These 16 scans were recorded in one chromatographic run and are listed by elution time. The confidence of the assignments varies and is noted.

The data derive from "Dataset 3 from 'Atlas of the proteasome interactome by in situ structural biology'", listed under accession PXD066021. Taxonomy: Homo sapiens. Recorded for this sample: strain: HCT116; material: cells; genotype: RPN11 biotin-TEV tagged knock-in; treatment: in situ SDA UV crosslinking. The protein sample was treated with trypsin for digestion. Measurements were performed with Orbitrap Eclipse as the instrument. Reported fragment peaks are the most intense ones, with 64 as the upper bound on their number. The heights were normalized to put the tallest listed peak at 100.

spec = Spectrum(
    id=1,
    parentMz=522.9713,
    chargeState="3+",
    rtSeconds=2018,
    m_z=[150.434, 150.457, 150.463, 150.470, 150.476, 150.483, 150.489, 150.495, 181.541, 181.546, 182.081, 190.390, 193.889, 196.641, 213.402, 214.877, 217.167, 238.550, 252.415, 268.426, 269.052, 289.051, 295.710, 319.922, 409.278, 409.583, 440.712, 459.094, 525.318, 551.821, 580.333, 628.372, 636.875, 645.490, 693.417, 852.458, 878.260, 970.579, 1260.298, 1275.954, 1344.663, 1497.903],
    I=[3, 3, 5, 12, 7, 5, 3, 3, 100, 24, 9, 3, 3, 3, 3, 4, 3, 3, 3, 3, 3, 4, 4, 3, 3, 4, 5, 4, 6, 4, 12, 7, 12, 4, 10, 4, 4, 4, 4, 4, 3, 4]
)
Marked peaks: 580.333 = b11(2+), 636.875 = b12(2+), 693.417 = b13(2+), 182.081 = y1, 628.372 = b12-17(2+)
First choice: VATGKLPINHQIIY, probability 55%

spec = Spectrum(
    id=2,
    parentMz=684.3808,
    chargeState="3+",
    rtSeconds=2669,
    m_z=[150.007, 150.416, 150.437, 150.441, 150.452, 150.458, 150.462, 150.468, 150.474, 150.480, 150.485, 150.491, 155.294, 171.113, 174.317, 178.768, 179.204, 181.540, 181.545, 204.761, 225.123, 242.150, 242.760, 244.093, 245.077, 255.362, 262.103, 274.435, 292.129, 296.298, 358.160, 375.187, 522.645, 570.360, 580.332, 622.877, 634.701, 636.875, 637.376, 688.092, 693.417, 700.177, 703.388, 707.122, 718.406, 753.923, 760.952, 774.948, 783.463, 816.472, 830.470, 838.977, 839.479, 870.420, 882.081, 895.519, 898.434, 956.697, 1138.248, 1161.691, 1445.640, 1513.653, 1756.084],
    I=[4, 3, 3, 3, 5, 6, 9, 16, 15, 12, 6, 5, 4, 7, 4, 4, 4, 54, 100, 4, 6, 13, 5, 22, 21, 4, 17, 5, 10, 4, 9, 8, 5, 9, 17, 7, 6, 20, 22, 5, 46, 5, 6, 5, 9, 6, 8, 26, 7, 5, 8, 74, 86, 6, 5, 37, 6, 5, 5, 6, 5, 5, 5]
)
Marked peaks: 839.479 = b15(2+) M+1, 838.977 = b15(2+), 693.417 = b13(2+), 895.519 = b16(2+), 774.948 = b14(2+), 244.093 = y2-18, 637.376 = b12(2+) M+1, 245.077 = y2-17, 636.875 = b12(2+), 262.103 = y2, 580.332 = b11(2+), 570.360 = b6, 358.160 = y3-17, 375.187 = y3, 830.470 = b15-17(2+), 171.113 = b2, 703.388 = internal PINHQI
First choice: VATGKLPINHQIIYQLQD, probability 90%

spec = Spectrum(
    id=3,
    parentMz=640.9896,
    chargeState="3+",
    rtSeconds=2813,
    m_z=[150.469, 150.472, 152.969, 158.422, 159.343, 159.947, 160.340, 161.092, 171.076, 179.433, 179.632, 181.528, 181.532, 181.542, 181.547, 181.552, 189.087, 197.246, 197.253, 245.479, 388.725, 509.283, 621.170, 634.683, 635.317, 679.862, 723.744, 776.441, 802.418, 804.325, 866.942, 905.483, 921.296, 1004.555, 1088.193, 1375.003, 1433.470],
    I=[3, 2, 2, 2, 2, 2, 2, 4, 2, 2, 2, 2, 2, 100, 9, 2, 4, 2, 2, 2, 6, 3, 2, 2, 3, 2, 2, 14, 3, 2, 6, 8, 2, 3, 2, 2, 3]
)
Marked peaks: 776.441 = y8, 905.483 = y9, 866.942 = y16(2+), 388.725 = y8(2+), 161.092 = a2, 189.087 = b2, 1004.555 = y10, 635.317 = prec-17(3+), 802.418 = y15(2+), 509.283 = y5, 804.325 = b7, 171.076 = b2-18
First choice: TSEDIEELVEPVAAHGPK, probability 90%

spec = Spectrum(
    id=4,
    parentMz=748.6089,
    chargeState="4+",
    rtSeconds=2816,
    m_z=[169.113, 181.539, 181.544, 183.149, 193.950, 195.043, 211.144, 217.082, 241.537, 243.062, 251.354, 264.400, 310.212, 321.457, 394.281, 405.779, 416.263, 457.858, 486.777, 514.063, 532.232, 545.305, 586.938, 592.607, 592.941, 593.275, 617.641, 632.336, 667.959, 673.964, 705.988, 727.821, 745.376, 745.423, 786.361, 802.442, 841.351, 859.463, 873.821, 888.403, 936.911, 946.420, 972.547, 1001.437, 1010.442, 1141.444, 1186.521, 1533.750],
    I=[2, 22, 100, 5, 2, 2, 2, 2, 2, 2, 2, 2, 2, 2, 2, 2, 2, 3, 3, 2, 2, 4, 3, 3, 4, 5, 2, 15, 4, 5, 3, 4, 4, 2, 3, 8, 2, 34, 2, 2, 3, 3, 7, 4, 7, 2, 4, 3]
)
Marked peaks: 859.463 = y8, 632.336 = y5, 802.442 = y7, 1010.442 = b18(2+), 972.547 = y9, 183.149 = a2, 727.821 = b13(2+), 545.305 = y4, 1186.521 = b10, 1001.437 = b18-18(2+), 486.777 = y9(2+), 936.911 = b17-18(2+), 310.212 = b3, 745.423 = y6, 211.144 = b2, 416.263 = y3
First choice: PLVYNMSHEDPGNVSYSEIGGLSEQIR, probability 90%

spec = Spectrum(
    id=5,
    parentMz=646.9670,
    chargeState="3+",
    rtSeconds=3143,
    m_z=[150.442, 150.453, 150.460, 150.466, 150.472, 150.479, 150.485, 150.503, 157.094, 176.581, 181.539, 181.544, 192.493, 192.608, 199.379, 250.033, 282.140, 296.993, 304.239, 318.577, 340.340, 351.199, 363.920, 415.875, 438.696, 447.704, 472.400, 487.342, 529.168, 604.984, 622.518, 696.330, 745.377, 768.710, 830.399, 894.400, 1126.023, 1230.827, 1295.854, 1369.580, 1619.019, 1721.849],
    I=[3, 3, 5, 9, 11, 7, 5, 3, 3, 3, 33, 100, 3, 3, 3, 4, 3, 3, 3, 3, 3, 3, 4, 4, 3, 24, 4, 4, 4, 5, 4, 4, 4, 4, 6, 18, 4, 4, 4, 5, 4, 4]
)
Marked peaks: 447.704 = y8(2+), 894.400 = y8, 830.399 = y8-64, 696.330 = b7
First choice: PQEGGQVYSVPM(ox)GGMMVR, probability 20% or PQEGGQVYSVPMGGMM(ox)VR, probability 10% or PQEGGQVYSVPMGGM(ox)MVR, probability 10%
These differ only in where the modification sits.

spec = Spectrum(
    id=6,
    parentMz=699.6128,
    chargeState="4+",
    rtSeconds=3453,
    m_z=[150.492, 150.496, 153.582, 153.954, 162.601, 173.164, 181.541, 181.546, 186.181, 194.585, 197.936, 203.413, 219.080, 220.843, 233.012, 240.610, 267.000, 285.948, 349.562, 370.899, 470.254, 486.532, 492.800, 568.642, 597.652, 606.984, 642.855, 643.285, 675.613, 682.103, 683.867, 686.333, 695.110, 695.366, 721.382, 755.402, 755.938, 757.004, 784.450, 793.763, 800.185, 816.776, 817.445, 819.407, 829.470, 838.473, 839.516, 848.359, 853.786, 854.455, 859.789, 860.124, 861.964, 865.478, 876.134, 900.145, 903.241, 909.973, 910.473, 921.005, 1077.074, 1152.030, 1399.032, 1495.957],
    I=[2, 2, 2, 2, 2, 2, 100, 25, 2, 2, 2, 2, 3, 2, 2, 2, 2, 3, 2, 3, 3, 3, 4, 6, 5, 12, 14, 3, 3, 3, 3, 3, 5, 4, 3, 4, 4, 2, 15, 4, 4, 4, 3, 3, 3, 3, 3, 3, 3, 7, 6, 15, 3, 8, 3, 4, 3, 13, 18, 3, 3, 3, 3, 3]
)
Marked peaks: 784.450 = y15(2+), 860.124 = y25(3+) M+1, 642.855 = y12(2+), 859.789 = y25(3+), 695.110 = prec-18(4+), 695.366 = prec-18(4+) M+1, 755.938 = y14(2+), 492.800 = y9(2+), 816.776 = y24(3+), 755.402 = y22(3+), 219.080 = b2, 921.005 = y17(2+), 643.285 = b13(2+)
First choice: AM(ox)EAIGHAGTC(cam)LGILANDGVLLAAERR, probability 90%

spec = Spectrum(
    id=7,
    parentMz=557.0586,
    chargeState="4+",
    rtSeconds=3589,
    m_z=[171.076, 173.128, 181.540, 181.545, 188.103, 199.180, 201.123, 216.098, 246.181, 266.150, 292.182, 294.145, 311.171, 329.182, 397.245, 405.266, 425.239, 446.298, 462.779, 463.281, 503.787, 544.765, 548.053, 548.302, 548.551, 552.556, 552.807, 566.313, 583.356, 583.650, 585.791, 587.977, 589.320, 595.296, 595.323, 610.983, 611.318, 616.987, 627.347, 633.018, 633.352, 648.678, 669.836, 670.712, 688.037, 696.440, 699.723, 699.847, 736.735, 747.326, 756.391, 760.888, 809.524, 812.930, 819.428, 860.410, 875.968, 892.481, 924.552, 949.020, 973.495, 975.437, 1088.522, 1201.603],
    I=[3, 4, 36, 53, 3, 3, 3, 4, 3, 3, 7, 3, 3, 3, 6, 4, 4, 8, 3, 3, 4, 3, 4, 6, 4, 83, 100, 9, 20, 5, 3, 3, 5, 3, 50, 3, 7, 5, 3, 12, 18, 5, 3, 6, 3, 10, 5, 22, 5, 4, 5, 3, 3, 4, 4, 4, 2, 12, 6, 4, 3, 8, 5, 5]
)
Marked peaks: 552.807 = prec-17(4+), 552.556 = prec-18(4+), 595.323 = y16(3+), 699.847 = b13-18(2+), 583.356 = y5, 633.352 = y17(3+) M+1, 892.481 = y16(2+), 633.018 = y17(3+), 696.440 = y6, 566.313 = y15(3+), 446.298 = y4, 292.182 = y5(2+), 924.552 = y8, 670.712 = y18(3+), 756.391 = b14-18(2+), 699.723 = y19(3+), 216.098 = b2, 173.128 = internal SL-28, 405.266 = y7(2+), 425.239 = b4-17, 812.930 = b15-18(2+), 949.020 = y17(2+), 188.103 = a2, 246.181 = y2, 809.524 = y7, 201.123 = internal SL, 329.182 = b3, 585.791 = b11-18(2+), 311.171 = b3-18, 462.779 = y8(2+)
First choice: QSLLSTDREASIDILHSIVK, probability 99%

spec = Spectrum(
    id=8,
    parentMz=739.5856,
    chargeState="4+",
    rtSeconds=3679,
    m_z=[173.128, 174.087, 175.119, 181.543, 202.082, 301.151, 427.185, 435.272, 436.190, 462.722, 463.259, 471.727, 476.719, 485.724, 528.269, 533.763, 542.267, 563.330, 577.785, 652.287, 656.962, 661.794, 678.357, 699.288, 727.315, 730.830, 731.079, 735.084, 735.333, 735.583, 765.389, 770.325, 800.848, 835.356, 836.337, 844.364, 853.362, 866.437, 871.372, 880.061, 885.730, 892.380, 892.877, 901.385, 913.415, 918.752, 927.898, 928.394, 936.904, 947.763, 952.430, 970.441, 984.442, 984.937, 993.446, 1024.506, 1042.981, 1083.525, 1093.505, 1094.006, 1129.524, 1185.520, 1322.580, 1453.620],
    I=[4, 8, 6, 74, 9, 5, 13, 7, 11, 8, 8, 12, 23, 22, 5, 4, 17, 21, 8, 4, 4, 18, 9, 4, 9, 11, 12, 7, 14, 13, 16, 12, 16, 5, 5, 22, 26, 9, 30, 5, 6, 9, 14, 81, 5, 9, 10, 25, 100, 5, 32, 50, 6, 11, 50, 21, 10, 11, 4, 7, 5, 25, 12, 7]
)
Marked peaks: -
First choice: no peptide assigned

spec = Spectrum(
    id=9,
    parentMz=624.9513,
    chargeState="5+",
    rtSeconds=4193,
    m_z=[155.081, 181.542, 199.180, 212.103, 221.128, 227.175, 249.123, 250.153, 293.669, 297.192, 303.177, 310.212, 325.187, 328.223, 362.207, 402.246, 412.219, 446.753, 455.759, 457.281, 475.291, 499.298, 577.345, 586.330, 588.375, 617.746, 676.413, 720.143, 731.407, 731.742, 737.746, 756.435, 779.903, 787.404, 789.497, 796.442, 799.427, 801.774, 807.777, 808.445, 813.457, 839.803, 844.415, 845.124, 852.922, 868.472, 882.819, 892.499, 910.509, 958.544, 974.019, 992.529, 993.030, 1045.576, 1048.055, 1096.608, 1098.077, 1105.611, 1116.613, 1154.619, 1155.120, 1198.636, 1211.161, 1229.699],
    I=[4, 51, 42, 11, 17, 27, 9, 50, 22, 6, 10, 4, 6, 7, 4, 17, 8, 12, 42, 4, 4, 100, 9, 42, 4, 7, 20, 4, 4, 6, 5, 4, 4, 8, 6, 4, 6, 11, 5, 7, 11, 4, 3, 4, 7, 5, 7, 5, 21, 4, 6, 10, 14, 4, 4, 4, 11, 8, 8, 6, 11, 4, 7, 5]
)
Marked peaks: 499.298 = y4, 250.153 = y4(2+), 586.330 = y5, 199.180 = a2, 455.759 = y9(2+), 227.175 = b2, 293.669 = y5(2+), 910.509 = y9, 402.246 = y3, 221.128 = internal TF-28, 446.753 = y9-18(2+), 212.103 = internal PGG, 813.457 = y8, 801.774 = y23(3+), 303.177 = y2, 249.123 = internal TF, 412.219 = internal SPVQ, 1105.611 = b20(2+), 328.223 = b3, 1211.161 = b23(2+), 325.187 = internal PVQ, 892.499 = y9-18, 807.777 = b23(3+), 362.207 = internal LTF, 310.212 = b3-18, 1096.608 = b20-18(2+), 475.291 = b4, 756.435 = y7, 155.081 = internal PG, 457.281 = b4-18, 588.375 = b5
First choice: ILTFLETYLASGHQKPLPTVPGGLSPVQR with an M+1 precursor, probability 90%

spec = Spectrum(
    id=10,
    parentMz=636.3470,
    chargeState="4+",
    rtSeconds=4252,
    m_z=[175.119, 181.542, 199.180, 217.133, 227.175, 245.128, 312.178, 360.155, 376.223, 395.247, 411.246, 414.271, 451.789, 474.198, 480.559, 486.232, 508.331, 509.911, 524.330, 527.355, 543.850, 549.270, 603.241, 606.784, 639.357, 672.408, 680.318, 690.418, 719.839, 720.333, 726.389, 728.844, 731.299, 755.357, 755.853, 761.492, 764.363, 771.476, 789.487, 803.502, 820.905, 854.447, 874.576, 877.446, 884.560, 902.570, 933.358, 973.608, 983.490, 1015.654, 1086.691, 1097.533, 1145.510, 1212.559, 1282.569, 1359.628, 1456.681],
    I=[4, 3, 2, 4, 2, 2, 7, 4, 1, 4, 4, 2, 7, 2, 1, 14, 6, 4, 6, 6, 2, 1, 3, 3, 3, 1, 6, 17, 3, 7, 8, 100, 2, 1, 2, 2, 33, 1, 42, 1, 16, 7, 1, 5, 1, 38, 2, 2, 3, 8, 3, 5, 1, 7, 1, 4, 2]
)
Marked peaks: 728.844 = y12(2+), 789.487 = b7, 902.570 = b8, 764.363 = y13(2+), 690.418 = b6, 820.905 = y14(2+), 486.232 = y12(3+), 726.389 = y6, 1015.654 = b9, 1212.559 = y10, 451.789 = b8(2+), 720.333 = y12-17(2+), 854.447 = y7, 312.178 = y2, 508.331 = b9(2+), 527.355 = b5, 680.318 = y11(2+), 524.330 = y4, 877.446 = y15(2+), 1097.533 = y9, 217.133 = internal PF-28, 360.155 = internal PFD, 411.246 = y3, 1359.628 = y11, 395.247 = b7(2+), 175.119 = y1, 509.911 = y13(3+), 719.839 = y12-18(2+), 1086.691 = b10, 983.490 = y8, 606.784 = y10(2+), 639.357 = y5, 603.241 = internal PFDNE, 755.853 = y13-17(2+), 1456.681 = y12, 227.175 = internal IL, 245.128 = internal PF, 199.180 = internal IL-28, 474.198 = internal PFDN, 414.271 = b4, 543.850 = b10(2+), 761.492 = a7, 731.299 = internal PFDNEQ, 755.357 = y13-18(2+), 771.476 = b7-18, 549.270 = y9(2+), 376.223 = internal VLY, 874.576 = a8, 672.408 = b6-18, 884.560 = b8-18
First choice: KSVVLYVILAPFDNEQSDLVHR, probability 99%

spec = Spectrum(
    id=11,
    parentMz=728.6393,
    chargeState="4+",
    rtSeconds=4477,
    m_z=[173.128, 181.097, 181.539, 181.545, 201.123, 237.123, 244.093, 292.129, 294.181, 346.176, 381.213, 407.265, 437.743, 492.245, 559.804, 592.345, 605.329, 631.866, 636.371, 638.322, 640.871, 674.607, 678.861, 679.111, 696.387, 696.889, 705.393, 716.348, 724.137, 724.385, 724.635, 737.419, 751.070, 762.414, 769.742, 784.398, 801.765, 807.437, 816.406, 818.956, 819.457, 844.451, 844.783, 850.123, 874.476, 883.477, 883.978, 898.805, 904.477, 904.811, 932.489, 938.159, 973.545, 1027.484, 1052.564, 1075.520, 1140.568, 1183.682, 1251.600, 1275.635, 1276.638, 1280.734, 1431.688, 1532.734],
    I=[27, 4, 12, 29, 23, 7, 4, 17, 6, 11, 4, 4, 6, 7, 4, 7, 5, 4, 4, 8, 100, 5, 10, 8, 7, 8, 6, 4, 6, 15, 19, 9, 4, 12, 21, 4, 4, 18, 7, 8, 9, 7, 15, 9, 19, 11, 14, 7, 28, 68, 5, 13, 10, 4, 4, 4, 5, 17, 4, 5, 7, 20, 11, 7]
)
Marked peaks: 640.871 = y12(2+), 904.811 = y24(3+) M+1, 904.477 = y24(3+), 173.128 = a2, 201.123 = b2, 769.742 = y21(3+), 1280.734 = y12, 724.635 = prec-17(4+) M+1, 874.476 = y8, 807.437 = y22(3+), 1183.682 = y11, 292.129 = internal YQ, 724.385 = prec-17(4+), 883.978 = y16(2+) M+1, 938.159 = y25(3+), 762.414 = y14(2+), 346.176 = b3-18, 883.477 = y16(2+), 973.545 = y9, 850.123 = y23(3+), 737.419 = y7, 819.457 = y15(2+) M+1, 696.889 = y13-18(2+) M+1, 638.322 = b11(2+), 818.956 = y15(2+), 592.345 = y11(2+), 816.406 = b14(2+), 492.245 = b4, 696.387 = y13-18(2+), 1276.638 = b11 M+1, 724.137 = prec-18(4+), 705.393 = y13(2+), 294.181 = y2, 437.743 = y8(2+), 605.329 = b5, 1275.635 = b11, 631.866 = y12-18(2+), 636.371 = y6, 407.265 = y3, 244.093 = internal NE
First choice: VTYQLGFHSIELNEPPLVHTAASLFK, probability 99%

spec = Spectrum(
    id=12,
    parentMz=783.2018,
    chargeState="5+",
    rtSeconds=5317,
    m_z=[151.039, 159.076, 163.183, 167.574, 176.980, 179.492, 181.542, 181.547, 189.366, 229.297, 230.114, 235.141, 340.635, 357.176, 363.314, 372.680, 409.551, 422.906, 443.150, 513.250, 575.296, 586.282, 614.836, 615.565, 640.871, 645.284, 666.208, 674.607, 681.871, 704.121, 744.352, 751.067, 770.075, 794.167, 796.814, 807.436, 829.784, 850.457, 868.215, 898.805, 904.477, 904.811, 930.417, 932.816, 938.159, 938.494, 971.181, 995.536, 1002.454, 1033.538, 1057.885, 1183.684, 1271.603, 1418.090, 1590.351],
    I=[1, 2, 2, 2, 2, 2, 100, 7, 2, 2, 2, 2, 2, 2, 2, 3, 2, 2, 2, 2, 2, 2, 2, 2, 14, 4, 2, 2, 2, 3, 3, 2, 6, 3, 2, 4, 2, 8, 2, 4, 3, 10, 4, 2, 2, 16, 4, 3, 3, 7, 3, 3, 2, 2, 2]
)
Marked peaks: 640.871 = y12(2+), 645.284 = b7, 807.436 = y22(3+), 930.417 = b10, 971.181 = y26(3+), 1183.684 = y11, 904.477 = y24(3+), 744.352 = b8, 938.159 = y25(3+), 159.076 = b2, 230.114 = b3
First choice: SAADTQAVADAVTYQLGFHSIELNEPPLVHTAASLFK, probability 90%

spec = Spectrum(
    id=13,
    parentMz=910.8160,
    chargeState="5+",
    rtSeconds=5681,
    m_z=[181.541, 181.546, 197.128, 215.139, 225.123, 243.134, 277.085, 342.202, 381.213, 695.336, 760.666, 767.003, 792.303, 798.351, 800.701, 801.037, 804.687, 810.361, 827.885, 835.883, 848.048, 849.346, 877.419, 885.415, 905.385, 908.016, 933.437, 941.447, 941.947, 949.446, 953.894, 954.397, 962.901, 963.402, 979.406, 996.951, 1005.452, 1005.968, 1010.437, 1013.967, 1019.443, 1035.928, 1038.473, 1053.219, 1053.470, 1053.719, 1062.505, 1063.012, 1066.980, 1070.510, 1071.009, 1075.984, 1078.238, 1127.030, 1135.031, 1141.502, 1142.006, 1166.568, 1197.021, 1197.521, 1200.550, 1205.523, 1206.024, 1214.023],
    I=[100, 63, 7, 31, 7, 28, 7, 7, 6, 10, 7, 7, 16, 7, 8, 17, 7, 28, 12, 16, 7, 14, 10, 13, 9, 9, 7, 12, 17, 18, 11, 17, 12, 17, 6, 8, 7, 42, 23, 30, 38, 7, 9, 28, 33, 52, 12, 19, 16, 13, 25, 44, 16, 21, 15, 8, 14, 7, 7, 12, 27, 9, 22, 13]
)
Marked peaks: 1075.984 = b19(2+), 1019.443 = b18(2+), 215.139 = a2, 1013.967 = y17(2+), 243.134 = b2, 810.361 = y7, 1200.550 = y20(2+), 1071.009 = y18(2+) M+1, 1010.437 = b18-18(2+), 1206.024 = b21(2+), 949.446 = y16(2+), 963.402 = b17(2+) M+1, 801.037 = y20(3+) M+1, 954.397 = b17-18(2+) M+1, 1066.980 = b19-18(2+), 835.883 = y14(2+), 1135.031 = y19(2+), 1142.006 = b20(2+) M+1, 885.415 = y15(2+), 1070.510 = y18(2+), 962.901 = b17(2+), 1197.521 = b21-17(2+), 953.894 = b17-18(2+), 695.336 = y6, 1038.473 = y9, 905.385 = b16(2+), 1141.502 = b20(2+), 800.701 = y20(3+), 1197.021 = b21-18(2+), 342.202 = b3, 1166.568 = y10, 197.128 = internal VP, 1005.452 = y17-17(2+), 225.123 = b2-18, 381.213 = y3
First choice: EIVPYNMAHNAEHEACDLLMEIEQVDM(ox)LEKDIDENAYAK, probability 90%

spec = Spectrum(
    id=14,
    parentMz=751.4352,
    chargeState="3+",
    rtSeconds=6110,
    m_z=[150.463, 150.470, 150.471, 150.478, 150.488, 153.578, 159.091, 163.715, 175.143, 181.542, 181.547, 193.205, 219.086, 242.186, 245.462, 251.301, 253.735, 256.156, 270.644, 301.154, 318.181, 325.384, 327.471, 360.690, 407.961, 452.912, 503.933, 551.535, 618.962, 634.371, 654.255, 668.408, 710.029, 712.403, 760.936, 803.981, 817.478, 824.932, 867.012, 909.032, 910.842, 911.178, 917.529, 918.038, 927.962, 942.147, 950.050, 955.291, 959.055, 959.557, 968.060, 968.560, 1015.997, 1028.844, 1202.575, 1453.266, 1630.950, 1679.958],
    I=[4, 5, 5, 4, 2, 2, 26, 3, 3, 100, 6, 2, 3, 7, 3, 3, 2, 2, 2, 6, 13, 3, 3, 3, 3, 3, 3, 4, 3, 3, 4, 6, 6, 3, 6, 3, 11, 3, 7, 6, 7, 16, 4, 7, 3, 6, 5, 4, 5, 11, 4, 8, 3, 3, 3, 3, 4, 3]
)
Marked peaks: 159.091 = imm(W), 318.181 = y2, 817.478 = b14(2+), 959.557 = y8, 968.560 = b17(2+) M+1, 242.186 = b2, 867.012 = b15(2+), 918.038 = b16(2+) M+1, 760.936 = b13(2+), 959.055 = b17-18(2+), 917.529 = b16(2+), 968.060 = b17(2+)
First choice: LKPEIKDVIEQLNLVTTWL, probability 90%

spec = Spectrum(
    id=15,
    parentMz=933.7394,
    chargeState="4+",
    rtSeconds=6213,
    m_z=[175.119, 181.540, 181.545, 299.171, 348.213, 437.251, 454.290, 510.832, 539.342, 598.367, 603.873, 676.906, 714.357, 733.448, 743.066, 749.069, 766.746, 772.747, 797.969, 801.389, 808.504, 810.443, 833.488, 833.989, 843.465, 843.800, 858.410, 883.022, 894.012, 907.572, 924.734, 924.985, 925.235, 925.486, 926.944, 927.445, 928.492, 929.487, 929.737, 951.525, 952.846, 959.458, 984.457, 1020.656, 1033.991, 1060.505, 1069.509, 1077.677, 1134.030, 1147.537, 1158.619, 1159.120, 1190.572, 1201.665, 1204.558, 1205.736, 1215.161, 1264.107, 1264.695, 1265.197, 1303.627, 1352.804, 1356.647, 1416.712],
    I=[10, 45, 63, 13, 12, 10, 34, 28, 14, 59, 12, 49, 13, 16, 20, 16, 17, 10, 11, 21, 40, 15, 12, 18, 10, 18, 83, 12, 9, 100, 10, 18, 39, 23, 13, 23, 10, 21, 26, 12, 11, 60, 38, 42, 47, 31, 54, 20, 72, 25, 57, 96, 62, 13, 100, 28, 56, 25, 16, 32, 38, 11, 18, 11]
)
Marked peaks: 1204.558 = y11, 907.572 = b8, 1159.120 = b21(2+) M+1, 858.410 = y7, 1134.030 = y21(2+), 1190.572 = y22(2+), 959.458 = y8, 598.367 = b5, 1158.619 = b21(2+), 1215.161 = b22(2+), 1069.509 = y20(2+), 676.906 = b12(2+), 1033.991 = y19(2+), 1020.656 = b9, 808.504 = b7, 1303.627 = y12, 984.457 = y18(2+), 454.290 = b8(2+), 1265.197 = b23(2+) M+1, 1060.505 = y9, 510.832 = b9(2+), 1205.736 = b11, 929.737 = prec-17(4+) M+1, 1264.107 = y23(2+), 1147.537 = y10, 929.487 = prec-17(4+), 801.389 = y6, 1077.677 = b10, 1356.647 = y25(2+), 833.989 = b15(2+) M+1, 733.448 = b13(2+), 1264.695 = b23(2+), 539.342 = b10(2+), 299.171 = internal IGQ, 714.357 = y5, 951.525 = b17(2+), 883.022 = b16(2+), 348.213 = b6(2+), 833.488 = b15(2+), 797.969 = b14(2+), 1416.712 = y13, 1352.804 = b12, 175.119 = y1, 437.251 = y3
First choice: RIQSIPLVIGQFLEAVDQNTAIVGSTTGSNYYVR and a sodium ion in place of a proton (+21.982 Da), position not fixed by the fragments, probability 90%

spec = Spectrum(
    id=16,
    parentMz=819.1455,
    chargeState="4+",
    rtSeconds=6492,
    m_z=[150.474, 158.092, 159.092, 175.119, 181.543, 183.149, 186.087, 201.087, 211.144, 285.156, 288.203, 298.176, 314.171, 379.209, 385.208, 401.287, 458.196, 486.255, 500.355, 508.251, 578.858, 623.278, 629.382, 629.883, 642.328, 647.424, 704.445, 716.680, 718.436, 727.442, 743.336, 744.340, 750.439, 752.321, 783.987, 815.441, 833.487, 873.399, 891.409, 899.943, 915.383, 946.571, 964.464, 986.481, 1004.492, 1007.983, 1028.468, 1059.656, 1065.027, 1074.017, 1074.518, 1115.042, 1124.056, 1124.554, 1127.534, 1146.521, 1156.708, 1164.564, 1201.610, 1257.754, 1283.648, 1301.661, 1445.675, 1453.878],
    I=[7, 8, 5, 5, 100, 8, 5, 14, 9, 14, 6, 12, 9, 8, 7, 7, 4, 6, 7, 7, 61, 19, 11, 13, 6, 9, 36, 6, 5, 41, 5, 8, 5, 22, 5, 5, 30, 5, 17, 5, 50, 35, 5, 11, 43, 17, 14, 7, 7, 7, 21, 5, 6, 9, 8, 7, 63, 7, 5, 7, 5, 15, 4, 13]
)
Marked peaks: 915.383 = y7, 752.321 = y6, 623.278 = y5, 1007.983 = y17(2+), 285.156 = b3, 1028.468 = y8, 314.171 = internal AEI, 1127.534 = y9, 158.092 = a2, 379.209 = y3, 1074.017 = b19(2+), 1146.521 = b10, 1164.564 = y20(2+), 508.251 = y4, 486.255 = internal DKIE, 186.087 = b2, 175.119 = y1, 743.336 = b7-17, 1115.042 = b20-17(2+), 899.943 = y15(2+), 159.092 = imm(W), 964.464 = y16(2+), 458.196 = y7(2+), 1445.675 = y24(2+)
First choice: NAVVNDFWAEISESVDKIEVLYEDEGFR, probability 99%